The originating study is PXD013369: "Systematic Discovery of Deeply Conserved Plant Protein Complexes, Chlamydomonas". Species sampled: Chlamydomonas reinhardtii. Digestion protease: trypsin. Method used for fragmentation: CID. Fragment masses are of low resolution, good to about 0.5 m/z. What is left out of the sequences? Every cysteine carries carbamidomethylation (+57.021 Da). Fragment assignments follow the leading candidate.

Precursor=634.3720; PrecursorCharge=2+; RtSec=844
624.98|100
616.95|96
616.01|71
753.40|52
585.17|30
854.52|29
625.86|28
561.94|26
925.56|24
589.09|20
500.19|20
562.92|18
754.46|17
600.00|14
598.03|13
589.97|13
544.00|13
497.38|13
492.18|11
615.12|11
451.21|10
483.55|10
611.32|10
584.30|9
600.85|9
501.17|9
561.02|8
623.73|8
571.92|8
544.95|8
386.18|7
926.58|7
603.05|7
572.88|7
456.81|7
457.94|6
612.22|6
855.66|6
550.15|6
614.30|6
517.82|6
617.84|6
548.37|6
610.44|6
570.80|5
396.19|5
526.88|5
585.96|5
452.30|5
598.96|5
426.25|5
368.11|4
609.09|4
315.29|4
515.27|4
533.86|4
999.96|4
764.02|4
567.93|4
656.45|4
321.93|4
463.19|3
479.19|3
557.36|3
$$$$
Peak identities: 656.45 y7, 753.40 y8 +P, 854.52 y9 +T, 925.56 y10 +A, 548.37 y12(2+) +AV, 515.27 b6, 754.46 b9 +PAA, 396.19 b5-18, 315.29 a4, 584.30 a7, 497.38 y5-17 or b6-18, 624.98 p-18(2+), 855.66 y9 13C, 926.58 y10 13C
Sequence: ATAVATPAAKPAAK (confidence 99%)
Mods: none; Chemical formula: C56H98N16O17; Cleavages seen: 6 of 13; From protein: fructose-bisphosphatase (CHLRE_12g510650v5, A8IKQ0); Organism: Chlamydomonas reinhardtii; Cleavage: one end was not made by the enzyme; Stretches of unproven order: A1-T2, A3-V4, K10-K14